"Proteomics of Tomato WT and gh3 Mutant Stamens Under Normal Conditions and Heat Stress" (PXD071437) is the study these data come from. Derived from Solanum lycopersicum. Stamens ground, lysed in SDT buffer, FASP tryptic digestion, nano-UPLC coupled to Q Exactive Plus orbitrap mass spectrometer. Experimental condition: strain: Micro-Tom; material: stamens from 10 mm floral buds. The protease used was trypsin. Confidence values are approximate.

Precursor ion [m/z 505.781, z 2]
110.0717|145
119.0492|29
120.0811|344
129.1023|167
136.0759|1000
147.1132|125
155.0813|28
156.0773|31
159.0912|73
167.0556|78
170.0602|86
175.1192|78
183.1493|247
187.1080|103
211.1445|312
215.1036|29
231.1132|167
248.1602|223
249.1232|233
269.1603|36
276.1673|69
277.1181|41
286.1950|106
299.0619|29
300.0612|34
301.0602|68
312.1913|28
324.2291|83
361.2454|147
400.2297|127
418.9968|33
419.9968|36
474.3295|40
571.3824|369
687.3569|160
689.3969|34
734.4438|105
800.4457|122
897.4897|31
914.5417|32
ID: EFYPLITK
Conf.: 0.99
Chemical formula: C50H75N9O13; Monoisotopic mass: 1009.5484 Da; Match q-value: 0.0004; Protein match: SEC7 domain-containing protein (LOC101256162, A0A3Q7J639); Position in protein: 1737-1744; Order not shown by the fragments: E1-F2
Peaks accounted for: 120.0811 [imm(F)]; 129.1023 [y1-H2O]; 136.0759 [imm(Y)]; 147.1132 [y1]; 183.1493 [int(PL-CO)]; 211.1445 [int(PL)]; 248.1602 [y2]; 249.1232 [a2]; 277.1181 [b2]; 286.1950 [y5 2+]; 324.2291 [int(PLI)]; 361.2454 [y3]; 474.3295 [y4]; 571.3824 [y5]; 734.4438 [y6]